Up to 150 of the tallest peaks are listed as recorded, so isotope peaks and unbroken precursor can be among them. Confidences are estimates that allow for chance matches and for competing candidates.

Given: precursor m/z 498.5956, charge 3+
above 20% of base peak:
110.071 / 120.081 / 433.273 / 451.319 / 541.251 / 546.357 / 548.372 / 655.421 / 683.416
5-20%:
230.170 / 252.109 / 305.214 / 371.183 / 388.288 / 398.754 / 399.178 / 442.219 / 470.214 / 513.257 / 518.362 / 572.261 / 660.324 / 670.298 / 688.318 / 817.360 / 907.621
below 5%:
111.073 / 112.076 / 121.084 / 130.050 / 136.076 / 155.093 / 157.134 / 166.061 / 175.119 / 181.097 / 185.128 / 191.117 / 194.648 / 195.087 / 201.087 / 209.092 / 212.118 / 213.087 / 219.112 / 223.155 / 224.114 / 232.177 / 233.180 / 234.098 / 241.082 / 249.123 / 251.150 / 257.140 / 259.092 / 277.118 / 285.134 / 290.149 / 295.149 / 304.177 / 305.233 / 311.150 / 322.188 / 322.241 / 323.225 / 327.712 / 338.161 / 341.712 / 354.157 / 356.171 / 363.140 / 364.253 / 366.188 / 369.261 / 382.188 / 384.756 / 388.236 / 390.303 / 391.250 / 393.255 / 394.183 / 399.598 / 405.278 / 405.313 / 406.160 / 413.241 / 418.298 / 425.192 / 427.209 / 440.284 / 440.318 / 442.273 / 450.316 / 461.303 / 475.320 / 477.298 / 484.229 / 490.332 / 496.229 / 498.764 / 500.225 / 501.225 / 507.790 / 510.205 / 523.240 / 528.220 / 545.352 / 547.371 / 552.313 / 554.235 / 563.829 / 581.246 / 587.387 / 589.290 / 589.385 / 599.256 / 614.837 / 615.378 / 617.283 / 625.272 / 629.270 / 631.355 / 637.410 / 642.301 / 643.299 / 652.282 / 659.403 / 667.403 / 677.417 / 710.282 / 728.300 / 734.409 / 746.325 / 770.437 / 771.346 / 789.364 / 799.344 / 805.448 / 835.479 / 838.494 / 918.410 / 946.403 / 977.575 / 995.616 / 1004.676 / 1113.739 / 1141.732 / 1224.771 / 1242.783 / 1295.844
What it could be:
#1 GGHFAAFEEPK(tmtpro) | 0.99
Mods: a TMTpro tag on K11; Chemical formula: C63[13C]7H101N15[15N]2O19; Precursor mass error: +1.0 ppm; Bond coverage: 8 of 10; Protein: Epoxide hydrolase 1 (Ephx1, Q9D379); Position in protein: 429-439; Residues whose order the peaks leave open: G1-H3
Marked peaks:
548.372  y2
451.319  y1
110.071  H immonium
541.251  b6
120.081  F immonium
252.109  b3
470.214  b5
688.318  b7
305.214  tag ion
399.178  b4
513.257  a6
817.360  b8
660.324  a7
371.183  a4
442.219  a5
241.082  int. EE-H2O
659.403  y3-H2O
523.240  b6-H2O
789.364  a8
234.098  b3-H2O
277.118  int. FE
259.092  int. EE
285.134  int. HF
191.117  int. FA-CO
219.112  int. FA
249.123  int. FE-CO
224.114  a3
111.073  H immonium 13C
677.417  y3
195.087  int. GH
427.209  int. HFAA
356.171  int. HFA
121.084  F immonium 13C
918.410  a9
946.403  b9
290.149  int. FAA
406.160  int. FEE
257.140  int. HF-CO

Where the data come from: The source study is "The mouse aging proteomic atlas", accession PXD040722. Sample from Mus musculus. Sample details: strain: C57BL/6J; genotype: wild type; mixed in run: ages 6, 15, 24 and 30 months. Protease used: trypsin. Spectra were acquired on Orbitrap Fusion Lumos.